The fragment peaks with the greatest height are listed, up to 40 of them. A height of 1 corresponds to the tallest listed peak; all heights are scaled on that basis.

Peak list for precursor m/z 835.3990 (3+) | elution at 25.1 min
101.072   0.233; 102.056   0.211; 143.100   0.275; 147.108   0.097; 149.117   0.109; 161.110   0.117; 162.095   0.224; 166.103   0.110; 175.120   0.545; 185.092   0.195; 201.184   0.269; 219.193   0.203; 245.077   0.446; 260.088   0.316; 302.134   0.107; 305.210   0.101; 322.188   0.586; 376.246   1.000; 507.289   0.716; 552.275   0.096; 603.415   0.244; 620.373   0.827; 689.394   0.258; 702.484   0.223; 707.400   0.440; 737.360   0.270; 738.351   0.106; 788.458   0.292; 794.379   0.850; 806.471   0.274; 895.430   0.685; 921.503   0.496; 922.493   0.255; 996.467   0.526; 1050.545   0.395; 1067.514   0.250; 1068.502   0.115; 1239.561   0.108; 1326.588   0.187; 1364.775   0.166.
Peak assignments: 175.120 (y_1 +R), 322.188 (y_2 +F), 552.275 (y_4 +TE), 737.360 (y_7 +GGA), 794.379 (y_8 +G), 895.430 (y_9 +T), 996.467 (y_10 +T), 1067.514 (y_11 +A), 1239.561 (y_13 +GD), 1326.588 (y_14 +S), 376.246 (b_1 +[iTRAQ8plex]-A), 507.289 (b_2 +M), 620.373 (b_3 +I), 707.400 (b_4 +S), 806.471 (b_5 +V), 921.503 (b_6 +D), 1050.545 (b_7 +E), 689.394 (b_4-H2O), 788.458 (b_5-H2O), 245.077 (int(DE)), 260.088 (int(SGD)), 302.134 (int(SVD)), 101.072 (imm Q), 102.056 (imm E), 305.210 (tag ion)
Likeliest peptide: [iTRAQ8plex]-AMISVDEQSGDATTGGGATEFR, secure, 99%
Error: -2.1 ppm
Intensity explained: 79%
Cleavages seen: 17 of 21
Observed mass: 2503.175 Da

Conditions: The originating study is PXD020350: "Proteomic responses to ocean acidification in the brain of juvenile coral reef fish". The sample derives from Acanthochromis polyacanthus. The study examines how elevated CO2 (short-term, long-term developmental and inter-generational exposure) affects the brain proteome of 5-week-old juvenile spiny damselfish whose parents were either behaviourally sensitive or tolerant to elevated CO2. Pools of three brains per treatment and parental phenotype were labelled with iTRAQ 8-plex, giving two experiments (two family lines) each mixing four CO2 treatments for two parental phenotypes. The proteins underwent trypsin digestion. Measured on Q Exactive HF.